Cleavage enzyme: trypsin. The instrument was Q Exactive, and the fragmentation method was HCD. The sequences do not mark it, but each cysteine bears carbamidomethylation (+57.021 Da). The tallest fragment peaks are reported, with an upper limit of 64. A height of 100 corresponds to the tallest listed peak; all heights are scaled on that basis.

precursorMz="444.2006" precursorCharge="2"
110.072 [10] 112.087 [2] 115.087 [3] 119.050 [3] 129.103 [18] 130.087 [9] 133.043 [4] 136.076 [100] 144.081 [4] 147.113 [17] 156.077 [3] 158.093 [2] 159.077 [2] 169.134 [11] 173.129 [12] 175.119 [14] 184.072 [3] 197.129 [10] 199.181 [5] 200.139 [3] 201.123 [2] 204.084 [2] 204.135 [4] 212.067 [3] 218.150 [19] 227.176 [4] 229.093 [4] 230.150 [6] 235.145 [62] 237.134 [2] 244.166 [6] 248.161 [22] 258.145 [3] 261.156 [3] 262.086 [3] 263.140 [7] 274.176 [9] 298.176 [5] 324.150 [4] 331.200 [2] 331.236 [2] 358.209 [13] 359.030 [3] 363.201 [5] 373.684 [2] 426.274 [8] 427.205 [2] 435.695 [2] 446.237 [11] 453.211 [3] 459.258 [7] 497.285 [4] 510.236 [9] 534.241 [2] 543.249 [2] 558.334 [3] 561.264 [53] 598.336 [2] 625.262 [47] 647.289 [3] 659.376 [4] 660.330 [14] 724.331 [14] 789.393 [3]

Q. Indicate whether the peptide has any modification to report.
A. Yes. On the peptide: oxidation on M4.

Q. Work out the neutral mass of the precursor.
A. From (m/z − 1.00728) × 2 we get 886.387 Da.

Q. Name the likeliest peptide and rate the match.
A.
  YVDM(ox)STR (0.99)

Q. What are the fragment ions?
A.
112.087  imm R-NH3
136.076  imm Y
158.093  y1-NH3
175.119  y1
235.145  a2
263.140  b2
363.201  y3
446.237  y4-CH4SO
510.236  y4
561.264  y5-CH4SO
625.262  y5
660.330  y6-CH4SO
724.331  y6

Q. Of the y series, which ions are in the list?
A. y1, y3, y4, y5 and y6.